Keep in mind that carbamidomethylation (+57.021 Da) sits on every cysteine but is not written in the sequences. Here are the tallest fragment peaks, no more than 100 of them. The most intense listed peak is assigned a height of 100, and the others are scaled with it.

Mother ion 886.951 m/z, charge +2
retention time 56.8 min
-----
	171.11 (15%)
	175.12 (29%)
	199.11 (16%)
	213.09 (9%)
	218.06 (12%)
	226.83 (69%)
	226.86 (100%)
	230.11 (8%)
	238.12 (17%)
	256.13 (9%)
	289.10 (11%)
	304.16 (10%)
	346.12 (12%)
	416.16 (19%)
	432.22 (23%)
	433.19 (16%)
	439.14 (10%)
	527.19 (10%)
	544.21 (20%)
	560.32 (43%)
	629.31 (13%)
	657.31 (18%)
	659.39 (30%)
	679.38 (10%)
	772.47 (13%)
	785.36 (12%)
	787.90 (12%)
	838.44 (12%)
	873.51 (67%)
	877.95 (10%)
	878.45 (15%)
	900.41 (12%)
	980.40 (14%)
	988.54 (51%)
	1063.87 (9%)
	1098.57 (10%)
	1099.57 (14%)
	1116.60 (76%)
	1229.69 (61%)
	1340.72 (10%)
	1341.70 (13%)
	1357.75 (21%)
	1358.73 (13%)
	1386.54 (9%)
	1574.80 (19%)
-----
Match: PTGCQLQDTLVKQER
How sure: 99%
PTMs: only the fixed ones
Share of listed intensity explained: 74%
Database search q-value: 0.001
Protein's organism: Equus caballus
Precursor neutral mass: 1771.887 Da
Fragment annotation: 171.11 = a2 | 175.12 = y1 | 199.11 = b2 | 218.06 = internal GC | 238.12 = b3-H2O | 256.13 = b3 | 289.10 = internal CQ | 304.16 = y2 | 346.12 = internal GCQ | 416.16 = b4 | 432.22 = y3 | 527.19 = b5-NH3 | 544.21 = b5 | 560.32 = y4 | 629.31 = a6 | 657.31 = b6 | 659.39 = y5 | 679.38 = y11++ | 772.47 = y6 | 785.36 = b7 | 787.90 = y13++ | 838.44 = y14++ | 873.51 = y7 | 877.95 = p-H2O++ | 878.45 = p-NH3++ | 900.41 = b8 | 988.54 = y8 | 1098.57 = y9-H2O | 1099.57 = y9-NH3 | 1116.60 = y9 | 1229.69 = y10 | 1340.72 = y11-NH3 | 1341.70 = b12 | 1357.75 = y11 | 1574.80 = y13

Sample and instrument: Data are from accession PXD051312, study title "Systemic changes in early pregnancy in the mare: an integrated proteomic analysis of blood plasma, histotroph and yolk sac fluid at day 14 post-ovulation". The sample material stems from Equus caballus. Proteins were cut into peptides with trypsin. Method used for fragmentation: HCD.